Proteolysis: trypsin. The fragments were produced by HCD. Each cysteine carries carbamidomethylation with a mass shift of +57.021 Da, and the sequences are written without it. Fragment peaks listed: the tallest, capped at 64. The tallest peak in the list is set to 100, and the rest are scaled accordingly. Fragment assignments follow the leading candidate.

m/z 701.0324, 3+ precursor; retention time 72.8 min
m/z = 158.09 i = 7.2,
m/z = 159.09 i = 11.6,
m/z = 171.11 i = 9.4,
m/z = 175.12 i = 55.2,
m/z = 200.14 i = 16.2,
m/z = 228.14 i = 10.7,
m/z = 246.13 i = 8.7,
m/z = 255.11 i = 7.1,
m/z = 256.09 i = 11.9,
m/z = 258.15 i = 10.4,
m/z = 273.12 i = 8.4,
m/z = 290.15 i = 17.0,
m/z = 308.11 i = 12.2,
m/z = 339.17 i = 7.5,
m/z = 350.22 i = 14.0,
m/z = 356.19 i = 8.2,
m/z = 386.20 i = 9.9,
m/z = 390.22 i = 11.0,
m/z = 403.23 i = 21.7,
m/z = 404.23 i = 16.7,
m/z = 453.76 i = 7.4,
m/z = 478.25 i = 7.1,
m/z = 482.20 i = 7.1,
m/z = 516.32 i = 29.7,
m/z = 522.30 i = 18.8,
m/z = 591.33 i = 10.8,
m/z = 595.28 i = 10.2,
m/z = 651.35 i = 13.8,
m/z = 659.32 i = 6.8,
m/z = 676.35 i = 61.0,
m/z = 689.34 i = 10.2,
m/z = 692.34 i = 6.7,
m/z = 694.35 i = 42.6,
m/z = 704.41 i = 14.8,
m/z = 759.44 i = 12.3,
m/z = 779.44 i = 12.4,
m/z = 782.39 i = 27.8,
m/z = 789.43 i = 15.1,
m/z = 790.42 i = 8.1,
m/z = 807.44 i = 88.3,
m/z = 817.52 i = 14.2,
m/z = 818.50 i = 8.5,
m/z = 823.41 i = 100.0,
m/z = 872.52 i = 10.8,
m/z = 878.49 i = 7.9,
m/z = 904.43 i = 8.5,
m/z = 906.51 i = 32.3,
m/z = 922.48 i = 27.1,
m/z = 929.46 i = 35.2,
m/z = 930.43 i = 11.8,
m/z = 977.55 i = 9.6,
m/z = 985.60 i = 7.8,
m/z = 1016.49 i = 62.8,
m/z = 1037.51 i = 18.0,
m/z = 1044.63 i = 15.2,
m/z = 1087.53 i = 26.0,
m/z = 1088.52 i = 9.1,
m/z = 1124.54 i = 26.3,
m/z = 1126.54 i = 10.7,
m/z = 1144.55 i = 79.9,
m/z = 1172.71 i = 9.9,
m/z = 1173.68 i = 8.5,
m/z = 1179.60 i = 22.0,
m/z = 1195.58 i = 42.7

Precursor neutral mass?
In daltons, 2100.075, from (m/z − 1.00728) × 3.

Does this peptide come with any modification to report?
Modifications to report: none.

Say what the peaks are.
- 175.12: y1 +R
- 290.15: y2 +D
- 403.23: y3 +L
- 516.32: y4 +I
- 676.35: y5 +C
- 823.41: y6 +F
- 922.48: y7 +V
- 1037.51: y8 +D
- 1124.54: y9 +S
- 1195.58: y10 +A
- 350.22: b3 +VLH
- 694.35: b6 +TEN
- 807.44: b7 +L
- 404.23: b7^2+
- 906.51: b8 +V
- 453.76: b8^2+
- 977.55: b9 +A
- 1179.60: b11 +SD
- 158.09: y1-17
- 273.12: y2-17
- 386.20: y3-17
- 659.32: y5-17
- 339.17: b6-17^2+
- 789.43: b7-18
- 779.44: a7
- 171.11: int VA
- 200.14: int NL-28
- 228.14: int NL
- 258.15: int VAS
- 308.11: int FC
- 482.20: int HTEN

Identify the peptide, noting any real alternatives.
VLHTENLVASDVFCILDR
Match confidence: 99%
Next best: none

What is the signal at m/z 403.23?
The ion y3 accounts for m/z 403.23: the last 3 residues (LDR), charge 1+.

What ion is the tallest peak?
The signal at m/z 823.41 corresponds to y6, namely the last 6 residues (FCILDR), charge 1+.